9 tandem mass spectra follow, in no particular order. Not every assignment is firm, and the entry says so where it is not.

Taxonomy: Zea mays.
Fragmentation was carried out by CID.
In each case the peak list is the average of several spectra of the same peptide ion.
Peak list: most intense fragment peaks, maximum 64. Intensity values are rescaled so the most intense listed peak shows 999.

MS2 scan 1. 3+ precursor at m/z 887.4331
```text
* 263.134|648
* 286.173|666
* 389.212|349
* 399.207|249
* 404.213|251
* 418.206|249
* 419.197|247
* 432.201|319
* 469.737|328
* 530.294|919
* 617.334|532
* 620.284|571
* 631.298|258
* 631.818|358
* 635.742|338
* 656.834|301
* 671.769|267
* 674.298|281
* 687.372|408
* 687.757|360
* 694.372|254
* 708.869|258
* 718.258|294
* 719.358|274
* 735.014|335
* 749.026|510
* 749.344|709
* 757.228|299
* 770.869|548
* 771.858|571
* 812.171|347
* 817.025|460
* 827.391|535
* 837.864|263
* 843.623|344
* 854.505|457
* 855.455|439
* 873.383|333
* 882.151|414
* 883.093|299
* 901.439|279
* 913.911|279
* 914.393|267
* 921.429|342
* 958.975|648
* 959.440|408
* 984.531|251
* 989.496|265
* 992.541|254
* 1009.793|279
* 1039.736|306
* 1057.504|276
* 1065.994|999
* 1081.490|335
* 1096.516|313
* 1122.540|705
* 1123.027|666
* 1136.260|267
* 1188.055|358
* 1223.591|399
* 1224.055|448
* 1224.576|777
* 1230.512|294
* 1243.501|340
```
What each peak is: 631.818 = y(11)++, 770.869 = y(13)++, 827.391 = y(14)++, 1065.994 = y(18)++, 1122.540 = y(19)++, 1188.055 = y(20)++, 1223.591 = y(21)++, 286.173 = b(3), 530.294 = b(5), 617.334 = b(6), 1057.504 = y(18)-NH3++, 399.207 = b(4)-H2O, 989.496 = b(9)-H2O, 1081.490 = b(19)-NH3++, 1123.027 = y(19)++ iso1
Candidate peptides:
  TIAMLSQDFIYDGC[Carbamidomethyl]TILVHGYSR (90%)
Explained intensity: 31%

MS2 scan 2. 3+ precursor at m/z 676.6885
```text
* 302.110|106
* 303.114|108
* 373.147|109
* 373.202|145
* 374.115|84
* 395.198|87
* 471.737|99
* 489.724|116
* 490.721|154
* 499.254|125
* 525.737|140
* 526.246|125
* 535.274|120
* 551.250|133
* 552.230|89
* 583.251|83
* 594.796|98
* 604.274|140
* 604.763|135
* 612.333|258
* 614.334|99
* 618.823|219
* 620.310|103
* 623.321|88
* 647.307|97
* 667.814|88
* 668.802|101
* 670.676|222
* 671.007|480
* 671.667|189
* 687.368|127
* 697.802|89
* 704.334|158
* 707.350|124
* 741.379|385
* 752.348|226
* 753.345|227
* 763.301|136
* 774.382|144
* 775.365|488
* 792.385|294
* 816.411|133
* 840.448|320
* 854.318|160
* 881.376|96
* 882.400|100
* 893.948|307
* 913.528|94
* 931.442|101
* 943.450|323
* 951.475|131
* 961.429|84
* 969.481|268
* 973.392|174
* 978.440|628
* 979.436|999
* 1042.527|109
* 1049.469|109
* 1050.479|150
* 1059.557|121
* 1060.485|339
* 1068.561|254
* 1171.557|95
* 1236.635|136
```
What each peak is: 499.254 = y(4), 612.333 = y(5), 741.379 = y(6), 840.448 = y(7), 969.481 = y(8), 1068.561 = y(9), 1236.635 = y(11), 618.823 = y(11)++, 893.948 = y(17)++, 792.385 = b(8), 1059.557 = b(11), 594.796 = b(12)++, 951.475 = y(8)-H2O, 647.307 = b(6)-NH3, 704.334 = b(7)-NH3, 774.382 = b(8)-H2O, 775.365 = b(8)-NH3, 943.450 = b(10)-NH3, 471.737 = b(10)-H2O++, 1042.527 = b(11)-NH3, 1171.557 = b(12)-NH3, 670.676 = p-H2O+++, 671.007 = p-NH3+++
Candidate peptides:
  QILDGHGAPAVEVELHTNK (90%)
Explained intensity: 44%

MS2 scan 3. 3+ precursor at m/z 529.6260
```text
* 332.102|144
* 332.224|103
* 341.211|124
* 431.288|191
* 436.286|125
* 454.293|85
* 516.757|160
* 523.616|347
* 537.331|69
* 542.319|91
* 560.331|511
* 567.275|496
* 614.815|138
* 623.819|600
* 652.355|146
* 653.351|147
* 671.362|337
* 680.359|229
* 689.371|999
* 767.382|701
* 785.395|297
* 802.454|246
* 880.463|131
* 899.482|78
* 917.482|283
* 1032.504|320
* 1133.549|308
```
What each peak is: 332.224 = y(3), 431.288 = y(4), 560.331 = y(5), 689.371 = y(6), 802.454 = y(7), 917.482 = y(8), 1032.504 = y(9), 516.757 = y(9)++, 1133.549 = y(10), 567.275 = y(10)++, 623.819 = y(11)++, 680.359 = y(12)++, 341.211 = b(3), 454.293 = b(4), 785.395 = b(7), 542.319 = y(5)-H2O, 671.362 = y(6)-H2O, 614.815 = y(11)-H2O++, 436.286 = b(4)-H2O, 537.331 = b(5)-H2O, 652.355 = b(6)-H2O, 767.382 = b(7)-H2O, 880.463 = b(8)-H2O, 523.616 = p-H2O+++, 332.102 = internal-TDD
Candidate peptides:
  QVILTDDIEEVGKK (99%)
Explained intensity: 97%

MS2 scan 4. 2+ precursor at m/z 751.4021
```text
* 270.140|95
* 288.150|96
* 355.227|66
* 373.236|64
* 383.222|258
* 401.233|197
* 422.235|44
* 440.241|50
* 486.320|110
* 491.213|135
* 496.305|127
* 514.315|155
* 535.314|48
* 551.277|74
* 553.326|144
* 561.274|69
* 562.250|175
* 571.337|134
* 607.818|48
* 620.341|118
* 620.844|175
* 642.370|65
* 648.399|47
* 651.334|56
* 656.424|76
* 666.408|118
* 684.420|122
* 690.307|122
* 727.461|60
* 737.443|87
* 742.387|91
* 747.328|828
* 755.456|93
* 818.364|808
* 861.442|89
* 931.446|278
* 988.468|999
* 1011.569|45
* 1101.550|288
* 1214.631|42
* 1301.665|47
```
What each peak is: 491.213 = y(5), 562.250 = y(6), 690.307 = y(7), 747.328 = y(8), 818.364 = y(9), 931.446 = y(10), 988.468 = y(11), 1101.550 = y(12), 551.277 = y(12)++, 1214.631 = y(13), 607.818 = y(13)++, 1301.665 = y(14), 651.334 = y(14)++, 288.150 = b(3), 401.233 = b(4), 514.315 = b(5), 571.337 = b(6), 684.420 = b(7), 755.456 = b(8), 1011.569 = b(11), 270.140 = b(3)-H2O, 383.222 = b(4)-H2O, 496.305 = b(5)-H2O, 553.326 = b(6)-H2O, 666.408 = b(7)-H2O, 737.443 = b(8)-H2O, 373.236 = a(4), 486.320 = a(5), 656.424 = a(7), 727.461 = a(8), 742.387 = p-H2O++, 355.227 = internal-LGLA
Candidate peptides:
  SLSLLGLAGQAGSGDR (99%)
Explained intensity: 90%

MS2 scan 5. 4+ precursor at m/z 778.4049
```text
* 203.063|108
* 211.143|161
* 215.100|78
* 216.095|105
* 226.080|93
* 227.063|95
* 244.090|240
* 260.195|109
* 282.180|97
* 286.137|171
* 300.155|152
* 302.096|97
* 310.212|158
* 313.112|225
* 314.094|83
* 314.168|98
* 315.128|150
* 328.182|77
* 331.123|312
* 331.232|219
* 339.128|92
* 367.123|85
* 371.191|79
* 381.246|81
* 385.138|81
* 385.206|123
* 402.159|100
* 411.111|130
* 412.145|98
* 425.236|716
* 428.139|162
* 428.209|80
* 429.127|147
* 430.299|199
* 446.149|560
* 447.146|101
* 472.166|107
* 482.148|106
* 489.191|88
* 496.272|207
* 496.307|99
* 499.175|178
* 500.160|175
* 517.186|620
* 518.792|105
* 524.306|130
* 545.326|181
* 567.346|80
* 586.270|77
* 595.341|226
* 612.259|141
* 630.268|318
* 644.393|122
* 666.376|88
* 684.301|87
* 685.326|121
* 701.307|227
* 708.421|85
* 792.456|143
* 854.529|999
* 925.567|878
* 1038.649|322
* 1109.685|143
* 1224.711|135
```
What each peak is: 260.195 = y(2), 792.456 = y(7), 518.792 = y(9)++, 701.307 = b(7)-NH3
Candidate peptides:
  TGVNFAQAGC[Carbamidomethyl]SITPAKPTSVSPFSFGLQIK (60%)

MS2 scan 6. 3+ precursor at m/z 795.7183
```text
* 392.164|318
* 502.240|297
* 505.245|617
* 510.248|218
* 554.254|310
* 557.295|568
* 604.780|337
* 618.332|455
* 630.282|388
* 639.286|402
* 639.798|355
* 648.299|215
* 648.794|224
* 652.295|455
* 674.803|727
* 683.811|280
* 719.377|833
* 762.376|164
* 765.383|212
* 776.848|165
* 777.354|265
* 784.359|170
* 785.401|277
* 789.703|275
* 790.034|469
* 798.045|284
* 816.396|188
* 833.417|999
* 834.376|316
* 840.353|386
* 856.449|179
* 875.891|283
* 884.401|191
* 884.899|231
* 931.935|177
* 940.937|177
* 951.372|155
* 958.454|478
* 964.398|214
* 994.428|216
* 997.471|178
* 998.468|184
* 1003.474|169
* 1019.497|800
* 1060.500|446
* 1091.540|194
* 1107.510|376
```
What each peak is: 392.164 = y(3), 505.245 = y(4), 618.332 = y(5), 719.377 = y(6), 833.417 = y(7), 1019.497 = y(8), 510.248 = y(8)++, 639.798 = y(11)++, 840.353 = b(8), 994.428 = b(10), 1107.510 = b(11), 554.254 = b(11)++, 604.780 = b(12)++, 648.299 = b(13)++, 683.811 = b(14)++, 776.848 = b(15)++, 884.401 = b(17)++, 940.937 = b(18)++, 997.471 = b(19)++, 816.396 = y(7)-NH3, 639.286 = b(13)-H2O++, 674.803 = b(14)-H2O++, 875.891 = b(17)-NH3++, 931.935 = b(18)-H2O++, 789.703 = p-H2O+++, 790.034 = p-NH3+++, 648.794 = b(13)++ iso1, 777.354 = b(15)++ iso1, 884.899 = b(17)++ iso1
Candidate peptides:
  SGASWHVDPGLTSAWNTLLC[Carbamidomethyl]GR (99%)
Explained intensity: 67%

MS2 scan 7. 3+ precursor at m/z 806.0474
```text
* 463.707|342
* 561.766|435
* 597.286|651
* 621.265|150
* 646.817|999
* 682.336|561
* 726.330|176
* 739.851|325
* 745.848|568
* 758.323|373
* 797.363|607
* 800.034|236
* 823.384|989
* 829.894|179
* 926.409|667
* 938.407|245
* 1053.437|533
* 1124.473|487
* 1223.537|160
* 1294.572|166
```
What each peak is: 726.330 = y(6), 823.384 = y(7), 938.407 = y(8), 1053.437 = y(9), 1124.473 = y(10), 1223.537 = y(11), 1294.572 = y(12), 745.848 = y(14)++, 829.894 = y(16)++, 621.265 = b(6), 758.323 = b(7), 926.409 = b(9), 463.707 = b(9)++, 561.766 = b(11)++, 597.286 = b(12)++, 646.817 = b(13)++, 682.336 = b(14)++, 739.851 = b(15)++, 797.363 = b(16)++, 800.034 = p-H2O+++
Candidate peptides:
  TASSHHHPAPVAVADDPSTEAYR (90%)
Explained intensity: 100%

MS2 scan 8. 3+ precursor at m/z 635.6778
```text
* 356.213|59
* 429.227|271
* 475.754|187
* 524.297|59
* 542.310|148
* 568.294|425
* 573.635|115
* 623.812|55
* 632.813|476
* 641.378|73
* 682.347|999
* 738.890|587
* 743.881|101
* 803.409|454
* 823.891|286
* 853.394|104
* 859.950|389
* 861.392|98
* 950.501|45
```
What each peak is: 950.501 = y(9), 475.754 = y(9)++, 568.294 = y(11)++, 632.813 = y(12)++, 682.347 = y(13)++, 738.890 = y(14)++, 803.409 = y(15)++, 859.950 = y(16)++, 573.635 = y(16)+++, 429.227 = b(4), 542.310 = b(5), 641.378 = b(6), 623.812 = y(12)-H2O++, 524.297 = b(5)-H2O, 356.213 = internal-LEI
Candidate peptides:
  SVLEIVEGQPAPAERPGR (90%)
Explained intensity: 88%

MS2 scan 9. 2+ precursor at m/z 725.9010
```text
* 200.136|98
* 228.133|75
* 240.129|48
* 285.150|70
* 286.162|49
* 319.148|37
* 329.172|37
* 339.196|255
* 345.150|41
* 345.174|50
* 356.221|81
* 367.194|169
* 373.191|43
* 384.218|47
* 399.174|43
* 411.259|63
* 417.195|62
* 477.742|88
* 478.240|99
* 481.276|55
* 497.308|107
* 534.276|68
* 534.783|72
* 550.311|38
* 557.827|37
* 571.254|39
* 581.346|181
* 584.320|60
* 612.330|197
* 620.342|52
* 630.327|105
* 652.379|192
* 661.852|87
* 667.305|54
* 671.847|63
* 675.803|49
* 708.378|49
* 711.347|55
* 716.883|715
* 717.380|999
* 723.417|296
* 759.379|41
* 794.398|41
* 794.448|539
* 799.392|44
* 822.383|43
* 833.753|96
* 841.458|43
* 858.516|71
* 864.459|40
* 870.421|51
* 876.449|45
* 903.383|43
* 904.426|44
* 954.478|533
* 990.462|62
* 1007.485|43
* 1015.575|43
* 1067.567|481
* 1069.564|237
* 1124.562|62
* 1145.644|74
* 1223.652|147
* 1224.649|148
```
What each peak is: 581.346 = y(5), 652.379 = y(6), 723.417 = y(7), 794.448 = y(8), 954.478 = y(9), 477.742 = y(9)++, 1067.567 = y(10), 534.276 = y(10)++, 1223.652 = y(12), 612.330 = y(12)++, 661.852 = y(13)++, 228.133 = b(2), 285.150 = b(3), 384.218 = b(4), 497.308 = b(5), 799.392 = b(8), 870.421 = b(9), 1007.485 = b(10), 367.194 = b(4)-NH3, 711.347 = b(7)-NH3, 990.462 = b(10)-NH3, 630.327 = b(13)-NH3++, 200.136 = a(2), 356.221 = a(4), 716.883 = p-H2O++, 717.380 = p-NH3++, 345.150 = internal-LC[Carbamidomethyl]A, 373.191 = internal-VLC[Carbamidomethyl], 478.240 = y(9)++ iso1, 534.783 = y(10)++ iso1, 1224.649 = y(12) iso1
Candidate peptides:
  QVGVLC[Carbamidomethyl]AAAHVAVR (99%)
Explained intensity: 74%